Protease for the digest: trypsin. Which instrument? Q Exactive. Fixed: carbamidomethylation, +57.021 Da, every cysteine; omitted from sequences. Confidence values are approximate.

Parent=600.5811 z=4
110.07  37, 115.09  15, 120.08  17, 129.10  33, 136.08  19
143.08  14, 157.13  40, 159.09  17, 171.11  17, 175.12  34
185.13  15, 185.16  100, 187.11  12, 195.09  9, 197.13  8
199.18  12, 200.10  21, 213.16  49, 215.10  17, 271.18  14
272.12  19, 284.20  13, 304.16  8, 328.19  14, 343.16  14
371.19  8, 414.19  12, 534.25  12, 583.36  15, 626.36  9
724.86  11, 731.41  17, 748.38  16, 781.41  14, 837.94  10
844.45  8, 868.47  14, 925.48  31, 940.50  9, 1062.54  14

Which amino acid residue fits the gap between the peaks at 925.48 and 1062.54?
They sit 137.06 apart, and that matches histidine (H) (residue mass 137.06).

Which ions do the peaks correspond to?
{"imm(H)": 110.07, "int. AA-CO": 115.09, "int. AA": 143.08, "int. VA": 171.11, "y1": 175.12, "a2": 185.16, "int. VD-CO": 187.11, "int. HG": 195.09, "int. AAG": 200.10, "b2": 213.16, "int. VD": 215.10, "int. GVD": 272.12, "b3": 284.20, "y2": 304.16, "int. DVI": 328.19, "int. AGVD": 343.16, "int. GVDV": 371.19, "y14²⁺": 724.86, "y7": 731.41, "y15²⁺": 781.41, "y16²⁺": 837.94, "y8": 868.47, "y9": 925.48, "y10": 1062.54}

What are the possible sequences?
{"LVAAGVDVIIVDTAHGHSAGVLER": "99%"}

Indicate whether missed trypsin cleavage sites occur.
There are none.